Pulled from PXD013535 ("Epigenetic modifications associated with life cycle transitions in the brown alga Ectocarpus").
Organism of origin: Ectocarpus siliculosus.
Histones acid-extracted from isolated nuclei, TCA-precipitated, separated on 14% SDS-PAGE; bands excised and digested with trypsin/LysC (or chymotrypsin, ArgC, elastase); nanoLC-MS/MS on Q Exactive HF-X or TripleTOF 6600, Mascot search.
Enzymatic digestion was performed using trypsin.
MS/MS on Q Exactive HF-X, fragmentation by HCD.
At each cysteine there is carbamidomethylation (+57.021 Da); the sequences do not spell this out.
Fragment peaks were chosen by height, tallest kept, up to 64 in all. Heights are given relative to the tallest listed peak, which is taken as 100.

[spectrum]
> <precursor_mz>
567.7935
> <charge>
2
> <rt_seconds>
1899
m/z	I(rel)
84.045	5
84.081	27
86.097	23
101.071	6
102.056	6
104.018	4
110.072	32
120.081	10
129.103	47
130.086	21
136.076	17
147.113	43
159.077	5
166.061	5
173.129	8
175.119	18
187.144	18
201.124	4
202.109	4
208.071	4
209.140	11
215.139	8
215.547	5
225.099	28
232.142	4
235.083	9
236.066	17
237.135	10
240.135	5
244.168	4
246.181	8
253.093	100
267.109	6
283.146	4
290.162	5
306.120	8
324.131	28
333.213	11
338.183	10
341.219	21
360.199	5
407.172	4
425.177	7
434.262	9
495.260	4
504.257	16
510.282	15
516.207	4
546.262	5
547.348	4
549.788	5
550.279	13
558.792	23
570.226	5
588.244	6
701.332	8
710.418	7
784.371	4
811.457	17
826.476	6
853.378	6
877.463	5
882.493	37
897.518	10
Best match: DHATYLTSVK
Confidence: secure
Theoretical neutral mass: 1133.5717 Da
Precursor mass error: +0.7 ppm
Share of listed intensity explained: 68%
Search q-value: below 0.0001
Observed mass: 1133.572 Da
Order not shown by the fragments: none
Peak annotations:
147.113: y1
246.181: y2
333.213: y3
434.262: y4
547.348: y5
811.457: y7
882.493: y8
510.282: y9++
253.093: b2
324.131: b3
425.177: b4
588.244: b5
701.332: b6
129.103: y1-H2O
130.086: y1-NH3
235.083: b2-H2O
306.120: b3-H2O
407.172: b4-H2O
570.226: b5-H2O
784.371: b7-H2O
225.099: a2
558.792: parent-H2O++
187.144: internal LT-CO
215.139: internal LT
84.081: Imm-K-NH3
86.097: Imm-L/I
110.072: Imm-H
136.076: Imm-Y